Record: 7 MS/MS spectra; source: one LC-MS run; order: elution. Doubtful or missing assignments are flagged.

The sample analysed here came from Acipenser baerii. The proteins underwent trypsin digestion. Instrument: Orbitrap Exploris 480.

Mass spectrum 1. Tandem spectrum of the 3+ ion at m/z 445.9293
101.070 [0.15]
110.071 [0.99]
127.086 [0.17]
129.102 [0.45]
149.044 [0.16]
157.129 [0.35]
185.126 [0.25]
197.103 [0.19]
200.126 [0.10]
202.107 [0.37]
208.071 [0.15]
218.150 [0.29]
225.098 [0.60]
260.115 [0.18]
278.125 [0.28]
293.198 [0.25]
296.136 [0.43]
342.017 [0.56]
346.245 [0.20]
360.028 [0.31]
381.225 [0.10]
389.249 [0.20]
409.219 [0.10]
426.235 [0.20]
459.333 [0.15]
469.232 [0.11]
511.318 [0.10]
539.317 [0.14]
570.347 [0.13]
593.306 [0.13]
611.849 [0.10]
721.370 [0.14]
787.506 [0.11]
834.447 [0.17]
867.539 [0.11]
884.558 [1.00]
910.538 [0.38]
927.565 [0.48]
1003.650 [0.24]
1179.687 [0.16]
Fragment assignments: 101.070: Imm-Q; 110.071: Imm-H; 129.102: y(1)-H2O+; 185.126: b(2)+; 218.150: y(2)+; 278.125: internal-ASH-H2O; 296.136: internal-ASH; 381.225: a(4)+; 389.249: y(3)+; 409.219: b(4)+; 426.235: internal-PSLQ; 539.317: internal-PSLQI; 593.306: b(6)+; 611.849: y(11)++; 834.447: b(8)+; 910.538: y(8)-NH3+; 927.565: y(8)+
ID: LASHPSLQIK[Carbamyl]AK - 75%
Precursor neutral mass: 1334.766 Da

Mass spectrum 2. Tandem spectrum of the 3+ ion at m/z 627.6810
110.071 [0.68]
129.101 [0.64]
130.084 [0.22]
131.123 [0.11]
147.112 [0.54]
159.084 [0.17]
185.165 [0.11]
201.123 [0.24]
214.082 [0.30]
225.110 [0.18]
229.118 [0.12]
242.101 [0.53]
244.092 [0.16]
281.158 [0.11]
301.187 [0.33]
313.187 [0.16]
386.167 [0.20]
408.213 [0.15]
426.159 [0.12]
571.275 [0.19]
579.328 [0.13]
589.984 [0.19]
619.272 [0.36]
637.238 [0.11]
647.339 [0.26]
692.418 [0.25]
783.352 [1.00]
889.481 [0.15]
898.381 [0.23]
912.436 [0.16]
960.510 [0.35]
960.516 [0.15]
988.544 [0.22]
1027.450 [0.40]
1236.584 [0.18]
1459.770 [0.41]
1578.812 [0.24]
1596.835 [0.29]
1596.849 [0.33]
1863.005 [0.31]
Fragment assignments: 110.071: Imm-H; 129.101: y(1)-H2O+; 130.084: y(1)-NH3+; 147.112: y(1)+; 281.158: b(6)-H2O++; 579.328: b(6)+; 647.339: y(5)+; 692.418: b(7)+; 889.481: y(7)+; 960.510: y(8)+; 1459.770: y(13)+; 1578.812: y(14)-H2O+; 1596.835: y(14)+
ID: LGIHSALLDANKDEQKK via the M+1 peak - 99%
Elemental formula: C81H138N24O27; Precursor neutral mass: 1880.021 Da (M+1 peak)

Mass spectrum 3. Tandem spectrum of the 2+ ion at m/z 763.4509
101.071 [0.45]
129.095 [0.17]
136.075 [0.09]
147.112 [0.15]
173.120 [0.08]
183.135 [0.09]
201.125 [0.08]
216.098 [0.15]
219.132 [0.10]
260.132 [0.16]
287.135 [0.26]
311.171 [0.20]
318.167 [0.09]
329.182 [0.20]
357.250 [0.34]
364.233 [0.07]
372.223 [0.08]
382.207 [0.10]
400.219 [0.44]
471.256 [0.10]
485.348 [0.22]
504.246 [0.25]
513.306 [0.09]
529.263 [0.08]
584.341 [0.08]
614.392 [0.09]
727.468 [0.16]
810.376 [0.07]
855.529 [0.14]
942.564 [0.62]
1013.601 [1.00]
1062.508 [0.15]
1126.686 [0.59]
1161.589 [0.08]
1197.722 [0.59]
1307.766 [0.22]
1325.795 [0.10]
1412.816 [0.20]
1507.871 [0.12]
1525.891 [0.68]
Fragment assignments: 101.071: Imm-Q; 147.112: y(1)+; 201.125: b(2)+; 216.098: internal-SQ; 287.135: internal-SQA; 311.171: b(3)-H2O+; 329.182: b(3)+; 357.250: y(3)+; 372.223: a(4)+; 382.207: b(4)-H2O+; 400.219: b(4)+; 485.348: y(4)+; 513.306: b(5)+; 584.341: b(6)+; 614.392: y(5)+; 727.468: y(6)+; 855.529: y(7)+; 942.564: y(8)+; 1013.601: y(9)+; 1126.686: y(10)+; 1197.722: y(11)+; 1307.766: y(12)-H2O+; 1325.795: y(12)+; 1412.816: y(13)+; 1525.891: precursor+
ID: LSQALASQLQ[Deamidated]KPIK - 98%
Elemental formula: C68H120N18O21; Error: -0.2 ppm; Precursor neutral mass: 1524.887 Da

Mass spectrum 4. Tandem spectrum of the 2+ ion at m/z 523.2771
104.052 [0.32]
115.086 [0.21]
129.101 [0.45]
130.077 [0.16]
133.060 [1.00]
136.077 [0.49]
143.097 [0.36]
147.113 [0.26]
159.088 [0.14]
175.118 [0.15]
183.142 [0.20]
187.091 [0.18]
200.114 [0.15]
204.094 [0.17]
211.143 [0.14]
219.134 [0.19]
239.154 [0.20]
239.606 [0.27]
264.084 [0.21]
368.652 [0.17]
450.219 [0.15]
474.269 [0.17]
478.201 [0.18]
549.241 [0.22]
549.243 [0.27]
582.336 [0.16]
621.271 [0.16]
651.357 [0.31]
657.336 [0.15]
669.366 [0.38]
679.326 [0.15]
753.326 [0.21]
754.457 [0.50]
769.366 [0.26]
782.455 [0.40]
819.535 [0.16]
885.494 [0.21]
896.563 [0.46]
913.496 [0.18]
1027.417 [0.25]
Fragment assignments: 104.052: Imm-M; 133.060: y(1)+; 582.336: b(6)+; 651.357: b(7)-H2O+; 669.366: b(7)+; 754.457: a(8)+; 782.455: b(8)+; 885.494: a(9)+; 913.496: b(9)+
ID: RSPGLASIMN - 75%
Precursor neutral mass: 1044.540 Da

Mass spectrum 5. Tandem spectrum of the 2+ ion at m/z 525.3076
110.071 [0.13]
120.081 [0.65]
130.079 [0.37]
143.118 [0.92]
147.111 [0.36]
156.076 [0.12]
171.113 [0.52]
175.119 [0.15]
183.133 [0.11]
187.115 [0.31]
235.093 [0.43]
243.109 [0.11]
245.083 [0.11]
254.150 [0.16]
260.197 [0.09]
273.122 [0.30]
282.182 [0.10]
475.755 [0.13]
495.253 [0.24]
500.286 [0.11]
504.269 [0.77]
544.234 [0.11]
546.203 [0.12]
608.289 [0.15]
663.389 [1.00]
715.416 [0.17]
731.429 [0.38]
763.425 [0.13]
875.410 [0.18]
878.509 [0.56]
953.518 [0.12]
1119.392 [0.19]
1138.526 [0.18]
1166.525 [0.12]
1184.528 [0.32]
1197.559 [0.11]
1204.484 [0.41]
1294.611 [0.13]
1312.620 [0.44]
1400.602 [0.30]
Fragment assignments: 120.081: Imm-F; 143.118: a(2)+; 147.111: y(1)+; 171.113: b(2)+; 260.197: y(2)+; 731.429: y(7)+; 878.509: y(8)+
ID: AVFGSDLVLK via the M+1 peak - 70%
Precursor neutral mass: 1048.601 Da (M+1 peak)

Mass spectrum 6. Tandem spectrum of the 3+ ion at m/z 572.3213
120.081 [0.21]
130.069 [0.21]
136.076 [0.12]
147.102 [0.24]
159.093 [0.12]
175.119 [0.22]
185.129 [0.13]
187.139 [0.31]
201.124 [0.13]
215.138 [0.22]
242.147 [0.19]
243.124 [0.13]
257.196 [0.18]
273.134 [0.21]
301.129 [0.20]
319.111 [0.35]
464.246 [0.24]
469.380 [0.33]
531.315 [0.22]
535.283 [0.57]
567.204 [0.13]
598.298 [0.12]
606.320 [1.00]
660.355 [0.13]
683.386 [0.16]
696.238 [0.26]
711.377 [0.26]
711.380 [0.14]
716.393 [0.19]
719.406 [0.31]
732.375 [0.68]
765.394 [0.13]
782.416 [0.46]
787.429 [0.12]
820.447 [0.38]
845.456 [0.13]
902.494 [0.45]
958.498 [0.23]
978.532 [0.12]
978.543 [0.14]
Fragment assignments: 175.119: y(1)+; 464.246: y(4)+; 535.283: y(5)+; 598.298: b(5)+; 606.320: y(6)+; 683.386: a(6)+; 711.377: b(6)+; 719.406: y(7)+; 765.394: b(7)-NH3+; 782.416: b(7)+; 820.447: y(8)+; 978.532: b(9)-H2O+
ID: NPSK[Carbamyl]QIAITLAATSTR - 70%
Precursor neutral mass: 1713.942 Da

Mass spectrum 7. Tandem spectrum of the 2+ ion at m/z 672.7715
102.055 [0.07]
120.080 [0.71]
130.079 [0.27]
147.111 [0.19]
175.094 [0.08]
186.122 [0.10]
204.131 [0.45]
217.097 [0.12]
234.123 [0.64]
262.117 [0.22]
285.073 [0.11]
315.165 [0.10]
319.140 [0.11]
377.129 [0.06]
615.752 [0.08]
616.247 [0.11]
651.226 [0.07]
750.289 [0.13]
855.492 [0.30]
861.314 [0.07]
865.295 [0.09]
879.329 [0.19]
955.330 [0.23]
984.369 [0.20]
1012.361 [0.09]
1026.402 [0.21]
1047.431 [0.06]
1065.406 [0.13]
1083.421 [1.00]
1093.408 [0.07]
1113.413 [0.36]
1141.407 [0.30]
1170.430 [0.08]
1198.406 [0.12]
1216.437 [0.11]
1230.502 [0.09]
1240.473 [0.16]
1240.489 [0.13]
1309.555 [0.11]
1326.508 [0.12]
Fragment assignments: 102.055: Imm-E; 120.080: Imm-F; 147.111: y(1)+; 186.122: y(2)-H2O+; 204.131: y(2)+; 234.123: a(2)+; 262.117: b(2)+; 315.165: y(3)-H2O+; 319.140: b(3)+; 615.752: y(10)++; 861.314: y(7)-H2O+; 865.295: b(7)+; 879.329: y(7)+; 984.369: a(8)+; 1012.361: b(8)+; 1026.402: y(8)+; 1065.406: y(9)-H2O+; 1083.421: y(9)+; 1113.413: a(9)+; 1141.407: b(9)+; 1230.502: y(10)+
ID: NFGFEVC[Methylthio]FEGK and a sodium ion in place of a proton (+21.982 Da), position not fixed by the fragments - 90%
Precursor neutral mass: 1343.528 Da